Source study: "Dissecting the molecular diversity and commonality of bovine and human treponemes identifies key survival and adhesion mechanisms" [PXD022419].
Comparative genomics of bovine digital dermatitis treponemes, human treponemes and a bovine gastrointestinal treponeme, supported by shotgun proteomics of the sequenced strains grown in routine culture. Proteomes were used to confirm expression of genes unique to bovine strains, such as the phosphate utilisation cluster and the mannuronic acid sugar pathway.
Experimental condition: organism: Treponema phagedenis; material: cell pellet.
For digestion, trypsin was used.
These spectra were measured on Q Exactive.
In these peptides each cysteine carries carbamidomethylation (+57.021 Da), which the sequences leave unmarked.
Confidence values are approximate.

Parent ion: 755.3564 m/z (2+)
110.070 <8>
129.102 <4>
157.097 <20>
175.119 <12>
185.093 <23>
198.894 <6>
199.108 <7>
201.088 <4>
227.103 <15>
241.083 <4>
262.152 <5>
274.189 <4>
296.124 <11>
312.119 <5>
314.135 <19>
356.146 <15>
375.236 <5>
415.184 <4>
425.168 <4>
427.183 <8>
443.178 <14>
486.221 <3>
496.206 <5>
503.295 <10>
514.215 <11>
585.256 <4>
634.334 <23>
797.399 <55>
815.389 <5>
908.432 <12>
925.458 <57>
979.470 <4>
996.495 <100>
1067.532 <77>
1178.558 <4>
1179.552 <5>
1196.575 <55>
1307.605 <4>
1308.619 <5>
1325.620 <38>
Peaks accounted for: {"y1+": 175.12, "y2+": 274.19, "y3+": 375.24, "y4+": 503.30, "y5+": 634.33, "y6+": 797.40, "y7+": 925.46, "y8+": 996.50, "y9+": 1067.53, "y10+": 1196.58, "y11+": 1325.62, "b2+": 185.09, "b3+": 314.14, "b4+": 443.18, "b5+": 514.22, "b6+": 585.26, "y7-NH3+": 908.43, "y8-NH3+": 979.47, "y10-H2O+": 1178.56, "y10-NH3+": 1179.55, "y11-H2O+": 1307.61, "b3-H2O+": 296.12, "b4-H2O+": 425.17, "b5-H2O+": 496.21, "a2+": 157.10, "a4+": 415.18, "a5+": 486.22, "internal PE-CO": 199.11, "internal EA": 201.09, "internal PE": 227.10, "internal PEE": 356.15, "internal PEEA": 427.18, "y11-H2O+ isotope": 1308.62}
Assignment: SPEEAAQYMQTVR
Assignment confidence: very strong, 99%
Alternatives: nothing close
Formula: C63H100N18O23S
Monoisotopic mass: 1508.6929 Da
Precursor error: +3.5 ppm
Matched intensity: 95%
Backbone bonds with an ion: 11 of 12
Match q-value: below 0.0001
Residues the ladder does not order: S1-P2